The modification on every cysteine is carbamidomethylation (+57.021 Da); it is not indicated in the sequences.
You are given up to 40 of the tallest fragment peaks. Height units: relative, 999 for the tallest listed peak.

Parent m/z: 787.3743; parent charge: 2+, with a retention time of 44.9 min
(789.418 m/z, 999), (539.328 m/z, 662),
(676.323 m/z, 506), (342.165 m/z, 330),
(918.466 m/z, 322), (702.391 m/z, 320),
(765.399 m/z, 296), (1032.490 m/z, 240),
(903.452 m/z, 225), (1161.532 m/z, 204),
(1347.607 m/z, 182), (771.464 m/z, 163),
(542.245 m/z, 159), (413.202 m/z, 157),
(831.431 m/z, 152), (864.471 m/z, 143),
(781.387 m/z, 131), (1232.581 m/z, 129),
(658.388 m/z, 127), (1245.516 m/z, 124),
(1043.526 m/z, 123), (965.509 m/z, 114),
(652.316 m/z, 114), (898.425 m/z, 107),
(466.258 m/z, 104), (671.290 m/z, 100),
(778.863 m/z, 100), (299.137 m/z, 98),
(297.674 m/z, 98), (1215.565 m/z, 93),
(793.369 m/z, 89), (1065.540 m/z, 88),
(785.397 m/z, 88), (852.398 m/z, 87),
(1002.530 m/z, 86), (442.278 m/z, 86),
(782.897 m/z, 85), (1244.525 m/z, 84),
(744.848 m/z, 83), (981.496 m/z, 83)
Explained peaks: y6 at 676.323, y7 at 789.418, y8 at 903.452, y9 at 1032.490, y10 at 1161.532, y11 at 1232.581, y12 at 1347.607, b3 at 342.165, b4 at 413.202, b5 at 542.245, b6 at 671.290, b8 at 898.425, y11-NH3 at 1215.565, precursor-NH3++ at 778.863
Call: [Acetyl]-IADAEENLGESEVR
Posterior probability: 90%
Not ruled out: none close
Elemental formula: C64H104N18O28
Backbone bonds with an ion: 7 of 13
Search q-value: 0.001
Species: Arabidopsis thaliana
Precursor neutral mass: 1572.734 Da
Order not fixed by the main ion series: I1-A2, G9-R14

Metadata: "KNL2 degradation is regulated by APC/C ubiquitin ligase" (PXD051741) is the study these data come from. The biological source of the sample is Arabidopsis thaliana. Sample conditions: extract: IgG bead affinity purification, in-gel tryptic digest. The enzyme used for digestion was trypsin. Instrument: maXis.